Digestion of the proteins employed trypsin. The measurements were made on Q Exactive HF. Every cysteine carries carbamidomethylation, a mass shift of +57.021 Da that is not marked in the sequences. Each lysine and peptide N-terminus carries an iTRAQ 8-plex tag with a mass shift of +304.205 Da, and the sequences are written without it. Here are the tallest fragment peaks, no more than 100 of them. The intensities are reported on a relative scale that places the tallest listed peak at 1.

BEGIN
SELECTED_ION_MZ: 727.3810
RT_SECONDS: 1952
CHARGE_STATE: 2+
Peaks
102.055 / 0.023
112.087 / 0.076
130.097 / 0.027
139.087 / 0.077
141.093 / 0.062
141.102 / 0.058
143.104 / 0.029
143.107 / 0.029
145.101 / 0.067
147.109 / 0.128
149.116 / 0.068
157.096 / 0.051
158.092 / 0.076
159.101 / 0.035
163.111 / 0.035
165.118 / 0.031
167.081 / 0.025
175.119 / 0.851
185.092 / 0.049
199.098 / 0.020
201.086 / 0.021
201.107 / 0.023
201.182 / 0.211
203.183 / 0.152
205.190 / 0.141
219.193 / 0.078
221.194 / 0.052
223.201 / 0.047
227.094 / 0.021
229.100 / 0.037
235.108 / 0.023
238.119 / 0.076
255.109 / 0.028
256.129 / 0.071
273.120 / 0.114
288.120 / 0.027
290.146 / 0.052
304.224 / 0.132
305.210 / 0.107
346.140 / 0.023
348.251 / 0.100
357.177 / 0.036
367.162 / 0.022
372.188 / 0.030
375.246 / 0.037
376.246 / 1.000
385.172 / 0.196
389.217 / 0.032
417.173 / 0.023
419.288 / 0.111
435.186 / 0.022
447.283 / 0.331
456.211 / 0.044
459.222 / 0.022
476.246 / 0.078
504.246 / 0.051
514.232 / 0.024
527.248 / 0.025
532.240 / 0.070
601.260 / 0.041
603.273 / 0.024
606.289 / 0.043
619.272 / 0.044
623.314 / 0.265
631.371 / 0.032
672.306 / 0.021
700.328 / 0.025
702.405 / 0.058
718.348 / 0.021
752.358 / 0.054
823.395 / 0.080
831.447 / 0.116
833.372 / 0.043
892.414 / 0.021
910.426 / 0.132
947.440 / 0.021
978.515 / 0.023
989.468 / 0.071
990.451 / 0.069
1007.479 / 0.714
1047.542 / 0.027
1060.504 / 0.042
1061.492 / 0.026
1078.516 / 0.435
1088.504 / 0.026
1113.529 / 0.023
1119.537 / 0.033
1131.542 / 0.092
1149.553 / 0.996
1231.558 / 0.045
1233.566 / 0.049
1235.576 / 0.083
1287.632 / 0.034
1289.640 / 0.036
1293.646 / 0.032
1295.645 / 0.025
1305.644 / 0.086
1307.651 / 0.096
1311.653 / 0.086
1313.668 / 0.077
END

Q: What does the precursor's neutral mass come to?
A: The expression (m/z − 1.00728) × 2 evaluates to 1452.747 Da.

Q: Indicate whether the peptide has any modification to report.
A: None.

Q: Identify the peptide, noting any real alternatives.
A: AAPSAEFSVDR [secure]

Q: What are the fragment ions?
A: {"imm. E": 102.055, "imm. R-17": 112.087, "PS-28 internal": 157.096, "y1-17": 158.092, "PS-18 internal": 167.081, "y1": 175.119, "PS internal": 185.092, "AE internal": 201.086, "FS internal": 235.108, "APS-18 internal": 238.119, "APS internal": 256.129, "y2-17": 273.120, "SAE internal": 288.120, "y2": 290.146, "a1": 348.251, "y3-17": 372.188, "b1": 376.246, "PSAE internal": 385.172, "y3": 389.217, "a2": 419.288, "SAEF internal": 435.186, "b2": 447.283, "y4-17": 459.222, "y4": 476.246, "y9^2+": 504.246, "PSAEF internal": 532.240, "y5-17": 606.289, "PSAEFS internal": 619.272, "y5": 623.314, "b4": 631.371, "b5": 702.405, "y6": 752.358, "y7": 823.395, "b6": 831.447, "y8-18": 892.414, "y8": 910.426, "b7": 978.515, "y9-18": 989.468, "y9-17": 990.451, "y9": 1007.479, "b8-18": 1047.542, "y10-18": 1060.504, "y10-17": 1061.492, "y10": 1078.516}

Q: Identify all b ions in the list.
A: b1, b2, b4, b5, b6 and b7.